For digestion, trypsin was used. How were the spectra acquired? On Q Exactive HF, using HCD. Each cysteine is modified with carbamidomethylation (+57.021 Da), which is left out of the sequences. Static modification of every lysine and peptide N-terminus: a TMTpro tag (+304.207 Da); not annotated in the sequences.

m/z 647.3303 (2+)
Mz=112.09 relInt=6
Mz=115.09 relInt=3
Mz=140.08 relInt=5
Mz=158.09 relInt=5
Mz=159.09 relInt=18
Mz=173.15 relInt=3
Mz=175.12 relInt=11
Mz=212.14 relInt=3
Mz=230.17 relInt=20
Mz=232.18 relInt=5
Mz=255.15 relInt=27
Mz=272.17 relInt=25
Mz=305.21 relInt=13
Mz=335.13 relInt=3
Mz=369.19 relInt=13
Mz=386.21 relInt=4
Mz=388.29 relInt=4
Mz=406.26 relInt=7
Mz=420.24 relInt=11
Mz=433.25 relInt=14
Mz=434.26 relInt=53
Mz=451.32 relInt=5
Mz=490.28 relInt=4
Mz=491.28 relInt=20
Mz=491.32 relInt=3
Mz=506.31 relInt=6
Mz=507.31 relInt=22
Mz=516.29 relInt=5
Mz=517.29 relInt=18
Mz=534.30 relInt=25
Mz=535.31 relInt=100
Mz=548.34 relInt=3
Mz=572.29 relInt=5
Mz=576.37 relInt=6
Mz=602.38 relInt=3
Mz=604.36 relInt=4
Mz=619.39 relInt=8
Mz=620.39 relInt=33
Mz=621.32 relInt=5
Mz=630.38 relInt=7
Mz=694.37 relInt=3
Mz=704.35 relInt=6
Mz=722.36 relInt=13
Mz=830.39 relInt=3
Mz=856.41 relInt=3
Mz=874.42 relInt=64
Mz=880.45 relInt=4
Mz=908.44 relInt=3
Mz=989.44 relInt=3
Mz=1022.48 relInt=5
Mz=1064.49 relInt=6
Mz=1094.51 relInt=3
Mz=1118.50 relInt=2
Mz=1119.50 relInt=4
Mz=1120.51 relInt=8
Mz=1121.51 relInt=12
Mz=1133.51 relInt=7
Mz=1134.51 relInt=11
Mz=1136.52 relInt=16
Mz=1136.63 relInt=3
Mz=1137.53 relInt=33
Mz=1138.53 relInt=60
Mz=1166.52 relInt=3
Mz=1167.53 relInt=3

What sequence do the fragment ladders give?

Precursor (2+) at m/z 647.3303: neutral mass 1292.646 Da.

y ions, from the C-terminus, starting at water plus a proton (19.018):
y1 175.12: +156.10 = R
y2 272.17: +97.05 = P
y3 386.21: +114.04 = N
y4 572.29: +186.08 = W
y(n) 874.42: +302.13 = a stretch that the mass alone does not identify
The last y ion falls 419.23 short of MH+, which corresponds to D with the terminal +304.21

For the b series, read from the N-terminus and start from a proton (1.007):
b1 420.24: +419.23 = D with the terminal +304.21
b(n) 621.32: +201.08 = possibly N + S (order not shown)
b(n) 722.36: +101.04 = T
b(n) 908.44: +186.08 = W
b(n) 1022.48: +114.04 = N
Subtracting water and the last b ion from MH+: 253.16 = possibly P + R (order not shown)

What the steps support is D[201.08 Da]TWNPR; they leave the rest open.

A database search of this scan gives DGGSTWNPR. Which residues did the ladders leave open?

- GGS: calculated 201.075, observed 201.08
Whole peptide: calculated 1292.643 Da, measured 1292.646.

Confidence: 0.99
Annotation: 112.09 is imm. R-NH3 | 158.09 is y(1)-NH3 | 159.09 is imm. W | 175.12 is y(1) | 255.15 is y(2)-NH3 | 272.17 is y(2) | 305.21 is whole tag | 369.19 is y(3)-NH3 | 386.21 is y(3) | 420.24 is b(1) | 572.29 is y(4) | 621.32 is b(4) | 694.37 is a(5) | 704.35 is b(5)-H2O | 722.36 is b(5) | 856.41 is y(8)-H2O | 874.42 is y(8) | 880.45 is a(6) | 908.44 is b(6) | 1022.48 is b(7)